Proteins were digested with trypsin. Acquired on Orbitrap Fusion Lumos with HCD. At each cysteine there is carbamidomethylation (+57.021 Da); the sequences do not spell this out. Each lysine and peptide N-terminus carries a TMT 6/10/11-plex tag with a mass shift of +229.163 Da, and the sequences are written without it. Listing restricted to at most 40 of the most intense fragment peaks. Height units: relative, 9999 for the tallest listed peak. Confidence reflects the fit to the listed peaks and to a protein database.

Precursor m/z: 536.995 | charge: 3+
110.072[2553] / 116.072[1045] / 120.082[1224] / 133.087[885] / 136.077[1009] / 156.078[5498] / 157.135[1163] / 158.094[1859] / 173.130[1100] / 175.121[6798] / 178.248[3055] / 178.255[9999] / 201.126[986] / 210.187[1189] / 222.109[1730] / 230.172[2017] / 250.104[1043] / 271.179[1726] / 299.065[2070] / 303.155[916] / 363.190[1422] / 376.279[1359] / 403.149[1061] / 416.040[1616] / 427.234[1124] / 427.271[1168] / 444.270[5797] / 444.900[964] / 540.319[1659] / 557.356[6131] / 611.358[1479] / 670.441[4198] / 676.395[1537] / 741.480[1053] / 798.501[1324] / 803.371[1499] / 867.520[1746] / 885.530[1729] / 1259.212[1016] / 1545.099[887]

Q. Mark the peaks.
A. 557.36 -> b3, 444.27 -> b2, 156.08 -> y1, 670.44 -> b4, 110.07 -> imm(H), 230.17 -> whole tag, 867.52 -> b7-H2O, 885.53 -> b7, 540.32 -> y5, 611.36 -> y6, 798.50 -> b6, 427.23 -> y4, 741.48 -> b5

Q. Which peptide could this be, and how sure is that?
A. VDIIAGSLAIATVH - very strong, 99%

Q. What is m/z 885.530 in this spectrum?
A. Peak at m/z 885.530, assigned b7: the first 7 residues (VDIIAGS), charge 1+.

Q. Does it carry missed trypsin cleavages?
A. Zero.